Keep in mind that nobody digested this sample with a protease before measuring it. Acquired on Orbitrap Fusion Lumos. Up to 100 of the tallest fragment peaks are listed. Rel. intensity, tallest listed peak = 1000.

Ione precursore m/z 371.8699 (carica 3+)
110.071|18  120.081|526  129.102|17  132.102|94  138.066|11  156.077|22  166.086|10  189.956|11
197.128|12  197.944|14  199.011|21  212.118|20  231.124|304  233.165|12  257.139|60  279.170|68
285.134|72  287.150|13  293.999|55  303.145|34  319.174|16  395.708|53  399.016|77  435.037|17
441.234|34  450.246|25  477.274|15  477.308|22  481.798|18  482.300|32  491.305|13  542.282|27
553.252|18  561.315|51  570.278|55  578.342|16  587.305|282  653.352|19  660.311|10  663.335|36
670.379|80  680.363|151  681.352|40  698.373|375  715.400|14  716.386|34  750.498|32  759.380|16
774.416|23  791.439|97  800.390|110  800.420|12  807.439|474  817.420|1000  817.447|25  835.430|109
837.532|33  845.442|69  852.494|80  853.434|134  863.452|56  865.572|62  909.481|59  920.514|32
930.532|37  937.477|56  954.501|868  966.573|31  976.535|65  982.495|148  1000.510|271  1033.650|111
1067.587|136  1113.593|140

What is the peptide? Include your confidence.
HFREKHFL, very strong

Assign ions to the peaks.
132.102 [y(1)]; 279.170 [y(2)]; 976.535 [y(7)]; 285.134 [b(2)]; 441.234 [b(3)]; 570.278 [b(4)]; 698.373 [b(5)]; 835.430 [b(6)]; 982.495 [b(7)]; 212.118 [b(3)-H2O^2]; 553.252 [b(4)-NH3]; 680.363 [b(5)-H2O]; 681.352 [b(5)-NH3]; 817.420 [b(6)-H2O]; 257.139 [a(2)]; 542.282 [a(4)]; 670.379 [a(5)]; 807.439 [a(6)]; 954.501 [a(7)]; 1113.593 [prec]; 561.315 [int FREK]; 110.071 [imm(H)]; 120.081 [imm(F)]

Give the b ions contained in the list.
b2, b3, b4, b5, b6 and b7.

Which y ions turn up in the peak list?
y1, y2 and y7.

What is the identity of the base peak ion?
m/z 817.420 is assigned as b(6)-H2O, that is, the first 6 residues (HFREKH), charge 1+ after loss of water.

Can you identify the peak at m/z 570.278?
m/z 570.278, ion b(4), the first 4 residues (HFRE), charge 1+.